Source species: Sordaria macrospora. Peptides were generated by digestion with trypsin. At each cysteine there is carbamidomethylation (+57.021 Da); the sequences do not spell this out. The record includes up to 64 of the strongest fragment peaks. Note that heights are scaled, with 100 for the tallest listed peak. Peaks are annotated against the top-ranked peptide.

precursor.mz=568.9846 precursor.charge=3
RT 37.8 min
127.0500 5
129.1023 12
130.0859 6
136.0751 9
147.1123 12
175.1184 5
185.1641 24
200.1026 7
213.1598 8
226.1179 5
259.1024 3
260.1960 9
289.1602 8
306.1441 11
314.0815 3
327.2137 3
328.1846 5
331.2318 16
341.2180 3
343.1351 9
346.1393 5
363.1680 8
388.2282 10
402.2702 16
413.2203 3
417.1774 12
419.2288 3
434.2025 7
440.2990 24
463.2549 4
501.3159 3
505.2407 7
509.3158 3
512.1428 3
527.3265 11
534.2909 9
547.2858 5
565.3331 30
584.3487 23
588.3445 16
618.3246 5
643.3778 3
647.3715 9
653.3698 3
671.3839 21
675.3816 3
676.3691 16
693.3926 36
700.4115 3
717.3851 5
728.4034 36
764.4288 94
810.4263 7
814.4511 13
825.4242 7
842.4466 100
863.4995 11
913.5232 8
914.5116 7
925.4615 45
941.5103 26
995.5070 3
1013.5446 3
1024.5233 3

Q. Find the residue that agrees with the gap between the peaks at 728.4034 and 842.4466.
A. Gap: 114.0432 | Match: asparagine (N) | Residue mass: 114.0429

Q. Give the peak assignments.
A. 147.1123 (y1), 260.1960 (y2), 331.2318 (y3), 402.2702 (y4), 565.3331 (y5), 693.3926 (y6), 764.4288 (y7), 863.4995 (y8), 327.2137 (b3), 440.2990 (b4), 527.3265 (b5), 584.3487 (b6), 671.3839 (b7), 728.4034 (b8), 842.4466 (b9), 941.5103 (b10), 129.1023 (y1-H2O), 130.0859 (y1-NH3), 676.3691 (y6-NH3), 509.3158 (b5-H2O), 653.3698 (b7-H2O), 825.4242 (b9-NH3), 700.4115 (a8), 814.4511 (a9), 913.5232 (a10), 200.1026 (int(AQ)), 259.1024 (int(SGN)), 306.1441 (int(YAA)), 363.1680 (int(AQY)), 419.2288 (int(YAAL)), 434.2025 (int(AQYA)), 136.0751 (immonium Y)

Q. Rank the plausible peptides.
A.
1. RVALSGSGNVAQYAALK (confidence 99%)
Probably co-isolated: LVDYLAASGTK, 2+, precursor 569.31. Ions: 213.1598 (b2), 328.1846 (b3), 534.2909 (y6), 647.3715 (y7), 925.4615 (y9), 1024.5233 (y10)